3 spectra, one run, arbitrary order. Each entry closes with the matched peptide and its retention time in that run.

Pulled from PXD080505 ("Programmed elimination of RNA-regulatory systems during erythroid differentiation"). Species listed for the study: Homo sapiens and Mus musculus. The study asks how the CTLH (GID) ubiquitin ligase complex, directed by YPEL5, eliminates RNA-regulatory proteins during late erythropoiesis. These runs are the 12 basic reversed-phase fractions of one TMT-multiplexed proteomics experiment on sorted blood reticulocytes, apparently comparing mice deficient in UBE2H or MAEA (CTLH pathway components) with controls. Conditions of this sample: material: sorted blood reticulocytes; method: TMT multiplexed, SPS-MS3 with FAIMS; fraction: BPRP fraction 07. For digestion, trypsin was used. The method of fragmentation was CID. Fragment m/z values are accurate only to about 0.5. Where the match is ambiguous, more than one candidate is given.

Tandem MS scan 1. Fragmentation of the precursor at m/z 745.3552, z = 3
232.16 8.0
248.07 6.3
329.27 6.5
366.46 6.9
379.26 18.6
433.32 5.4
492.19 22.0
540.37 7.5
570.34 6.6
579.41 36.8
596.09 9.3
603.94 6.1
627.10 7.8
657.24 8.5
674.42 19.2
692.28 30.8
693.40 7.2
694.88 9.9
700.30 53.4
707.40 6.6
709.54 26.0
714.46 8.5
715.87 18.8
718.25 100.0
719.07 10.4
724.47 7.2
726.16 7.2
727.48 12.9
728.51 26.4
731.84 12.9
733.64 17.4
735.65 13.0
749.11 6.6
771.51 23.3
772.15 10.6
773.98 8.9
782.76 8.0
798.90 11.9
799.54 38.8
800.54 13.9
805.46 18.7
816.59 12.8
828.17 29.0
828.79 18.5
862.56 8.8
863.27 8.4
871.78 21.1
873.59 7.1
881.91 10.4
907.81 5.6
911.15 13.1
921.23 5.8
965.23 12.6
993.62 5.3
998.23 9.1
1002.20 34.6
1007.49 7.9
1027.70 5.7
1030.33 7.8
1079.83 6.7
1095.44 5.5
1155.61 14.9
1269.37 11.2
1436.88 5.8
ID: M(+15.99)HNSLEAPMQNC(+57.02)IISIFGR (98%)
Peak identities: 718.25: y12^2+, 700.30: a6, 799.54: b7, 579.41: y5, 1002.20: b17^2+, 692.28: y6, 728.51: b6, 709.54: y12-H2O^2+, 492.19: y4, 871.78: b15^2+, 674.42: y6-H2O, 805.46: y7, 379.26: y3, 828.79: b14^2+, 1155.61: b10, 800.54: b7 iso1, 772.15: b13^2+, 232.16: y2, 540.37: y9^2+, 693.40: y6 iso1, 1079.83: y9, 1027.70: b9
Retention time: 79.2 min

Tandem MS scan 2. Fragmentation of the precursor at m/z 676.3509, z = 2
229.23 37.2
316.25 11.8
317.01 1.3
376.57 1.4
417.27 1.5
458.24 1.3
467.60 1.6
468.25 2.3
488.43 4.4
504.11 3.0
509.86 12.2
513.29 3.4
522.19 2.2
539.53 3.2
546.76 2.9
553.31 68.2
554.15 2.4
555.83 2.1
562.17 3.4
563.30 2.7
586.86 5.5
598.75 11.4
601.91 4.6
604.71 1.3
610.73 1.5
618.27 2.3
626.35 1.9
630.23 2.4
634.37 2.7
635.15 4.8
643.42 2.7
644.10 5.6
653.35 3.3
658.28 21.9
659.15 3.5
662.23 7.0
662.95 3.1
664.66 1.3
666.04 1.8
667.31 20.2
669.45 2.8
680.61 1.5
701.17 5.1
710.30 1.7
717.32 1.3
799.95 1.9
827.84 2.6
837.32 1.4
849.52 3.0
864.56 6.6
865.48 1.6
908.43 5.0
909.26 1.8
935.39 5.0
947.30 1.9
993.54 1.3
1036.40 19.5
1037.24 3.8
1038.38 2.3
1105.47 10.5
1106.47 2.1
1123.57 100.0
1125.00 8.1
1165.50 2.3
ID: (+229.16)-EAAESFATSPL (99%)
Peak identities: 1123.57: b9, 229.23: y2, 667.31: p-H2O^2+, 1036.40: b8, 316.25: y3, 1105.47: b9-H2O, 864.56: b6, 935.39: b7, 488.43: y5, 1037.24: b8 iso1, 630.23: b4, 1106.47: b9-H2O iso1, 865.48: b6 iso1
Retention time: 48.6 min

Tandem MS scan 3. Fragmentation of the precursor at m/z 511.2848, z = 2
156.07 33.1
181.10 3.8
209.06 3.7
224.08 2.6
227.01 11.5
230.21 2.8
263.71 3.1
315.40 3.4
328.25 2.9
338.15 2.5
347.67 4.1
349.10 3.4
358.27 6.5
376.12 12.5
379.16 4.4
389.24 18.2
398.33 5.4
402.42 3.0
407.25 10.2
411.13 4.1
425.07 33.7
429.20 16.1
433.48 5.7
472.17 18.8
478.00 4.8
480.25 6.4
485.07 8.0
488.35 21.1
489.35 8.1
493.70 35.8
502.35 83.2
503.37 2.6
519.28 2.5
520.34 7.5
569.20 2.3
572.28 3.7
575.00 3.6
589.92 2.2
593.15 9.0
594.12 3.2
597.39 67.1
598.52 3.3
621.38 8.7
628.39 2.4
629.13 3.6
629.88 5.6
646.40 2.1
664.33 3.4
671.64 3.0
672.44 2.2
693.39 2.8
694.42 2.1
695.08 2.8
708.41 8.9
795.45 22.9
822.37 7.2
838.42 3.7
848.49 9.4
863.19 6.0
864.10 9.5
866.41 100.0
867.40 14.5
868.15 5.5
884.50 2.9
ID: (+229.16)-QAPAPTAH (99%)
Peak identities: 866.41: b7, 502.35: p-H2O^2+, 597.39: b4, 425.07: y4, 156.07: y1, 795.45: b6, 429.20: b2, 867.40: b7 iso1, 227.01: y2, 407.25: y4-H2O, 848.49: b7-H2O, 593.15: y6, 358.27: b1, 411.13: b2-H2O, 209.06: y2-H2O, 664.33: y7, 598.52: b4 iso1, 594.12: y6 iso1, 328.25: y3
Retention time: 7.1 min